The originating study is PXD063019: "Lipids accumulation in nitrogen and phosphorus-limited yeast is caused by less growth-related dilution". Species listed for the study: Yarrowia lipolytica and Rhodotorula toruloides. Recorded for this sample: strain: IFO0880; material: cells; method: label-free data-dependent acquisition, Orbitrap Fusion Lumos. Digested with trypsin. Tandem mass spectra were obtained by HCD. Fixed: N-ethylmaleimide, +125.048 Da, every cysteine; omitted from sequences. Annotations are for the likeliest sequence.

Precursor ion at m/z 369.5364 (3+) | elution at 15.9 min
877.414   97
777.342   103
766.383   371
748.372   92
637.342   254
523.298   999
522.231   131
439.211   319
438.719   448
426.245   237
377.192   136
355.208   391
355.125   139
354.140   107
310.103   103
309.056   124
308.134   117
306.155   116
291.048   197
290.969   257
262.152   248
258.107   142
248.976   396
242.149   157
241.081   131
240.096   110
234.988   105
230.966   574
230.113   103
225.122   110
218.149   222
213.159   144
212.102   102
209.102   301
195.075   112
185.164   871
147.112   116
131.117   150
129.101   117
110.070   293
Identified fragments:
* 147.112 = y1
* 218.149 = y2
* 355.208 = y3
* 426.245 = y4
* 523.298 = y5
* 262.152 = y5++
* 637.342 = y6
* 766.383 = y7
* 213.159 = b2
* 129.101 = y1-H2O
* 748.372 = y7-H2O
* 877.414 = y8-NH3
* 438.719 = y8-H2O++
* 439.211 = y8-NH3++
* 185.164 = a2
* 209.102 = internal AH
* 212.102 = internal NP
* 230.113 = internal QE-CO
* 240.096 = internal QE-H2O
* 242.149 = internal LQ
* 258.107 = internal QE
* 306.155 = internal PAH
* 377.192 = internal PAHA
* 110.070 = H immonium
Potential peptides:
1. VLQENPAHAK [99%]
PTMs: none | Cleavages seen: 8 of 9 | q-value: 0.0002